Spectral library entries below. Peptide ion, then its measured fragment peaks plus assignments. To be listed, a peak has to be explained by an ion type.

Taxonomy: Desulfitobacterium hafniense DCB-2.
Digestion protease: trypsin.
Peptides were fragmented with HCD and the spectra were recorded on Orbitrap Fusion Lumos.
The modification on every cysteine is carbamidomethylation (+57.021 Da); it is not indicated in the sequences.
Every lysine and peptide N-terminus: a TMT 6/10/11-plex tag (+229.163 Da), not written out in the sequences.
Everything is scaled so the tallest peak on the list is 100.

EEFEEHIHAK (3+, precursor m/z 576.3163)
102.06 4 Imm-E
110.07 78 Imm-H
181.11 3 internal HA-CO
209.10 7 internal HA
223.16 8 internal HI-CO
230.17 13 intact tag
249.10 4 internal EH-H2O
251.15 8 internal HI
267.11 6 internal EH
292.69 29 y_3++
349.24 3 y_4++
359.22 6 b_1
376.28 28 y_1
417.76 3 y_5++
447.32 67 y_2
460.27 3 a_2
488.26 17 b_2
515.74 23 b_6++
516.24 24 b_6++ M+1
584.38 67 y_3
607.33 5 a_3
635.33 14 b_3
697.46 12 y_4
736.38 9 a_4
764.37 41 b_4
865.42 22 a_5
893.42 100 b_5
1002.48 11 a_6
1030.48 24 b_6
1143.56 5 b_7
1144.56 6 b_7 M+1
Conf.: 0.99

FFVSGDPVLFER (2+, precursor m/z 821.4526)
120.08 7 Imm-F
158.09 4 y_1-NH3
169.13 8 internal PV-CO
175.12 16 y_1
197.13 10 internal PV
230.17 41 intact tag
260.09 3 internal SGD
287.14 4 y_2-NH3
310.21 9 internal PVL
349.25 13 a_1
377.24 23 b_1
434.21 5 y_3-NH3
496.32 8 a_2
524.31 21 b_2
623.38 11 b_3
710.41 5 b_4
743.41 5 y_6-NH3
760.44 100 y_6
882.46 48 b_6
1019.52 6 y_9
1050.59 3 a_8
1078.58 7 b_8
1118.59 4 y_10
1265.66 11 y_11
Conf.: 0.99